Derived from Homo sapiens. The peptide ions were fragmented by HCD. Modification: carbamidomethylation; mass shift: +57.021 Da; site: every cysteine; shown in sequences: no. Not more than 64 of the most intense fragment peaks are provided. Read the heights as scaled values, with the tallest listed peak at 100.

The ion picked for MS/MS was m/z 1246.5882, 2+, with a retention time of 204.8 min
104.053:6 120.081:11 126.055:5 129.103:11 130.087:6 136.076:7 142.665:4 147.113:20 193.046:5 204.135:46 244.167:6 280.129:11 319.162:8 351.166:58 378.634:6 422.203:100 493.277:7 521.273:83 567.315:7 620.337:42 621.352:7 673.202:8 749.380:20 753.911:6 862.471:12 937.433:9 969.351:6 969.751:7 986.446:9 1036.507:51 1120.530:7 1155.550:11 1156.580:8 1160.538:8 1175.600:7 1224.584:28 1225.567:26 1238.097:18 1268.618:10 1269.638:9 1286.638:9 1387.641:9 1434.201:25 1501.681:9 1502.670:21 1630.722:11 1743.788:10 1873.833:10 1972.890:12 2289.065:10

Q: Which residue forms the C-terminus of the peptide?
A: That is lysine (K).

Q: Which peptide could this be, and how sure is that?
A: [-17.0265]-QAPAAVVELENYGMPFSRTEDGK 0.99

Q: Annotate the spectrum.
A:
| m/z | ion |
|---|---|
| 147.11 | y1 +K |
| 204.14 | y2 +G |
| 319.16 | y3 +D |
| 1036.51 | y9 |
| 1224.58 | y11 +GM |
| 1387.64 | y12 +Y |
| 1501.68 | y13 +N |
| 1630.72 | y14 +E |
| 1743.79 | y15 +L |
| 986.45 | y17^2+ +VE |
| 1155.55 | y21^2+ |
| 280.13 | b3 +[-17.0265]-QAP |
| 351.17 | b4 +A |
| 422.20 | b5 +A |
| 521.27 | b6 +V |
| 620.34 | b7 +V |
| 749.38 | b8 +E |
| 862.47 | b9 +L |
| 1268.62 | b12 +ENY |
| 2289.07 | b21 |
| 129.10 | y1-18 |
| 130.09 | y1-17 |
| 493.28 | a6 |
| 1238.10 | prec-17^2+ |
| 567.32 | internal-PAAVVE |
| 104.05 | imm M |
| 120.08 | imm F |
| 136.08 | imm Y |

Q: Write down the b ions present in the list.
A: b3, b4, b5, b6, b7, b8, b9, b12 and b21.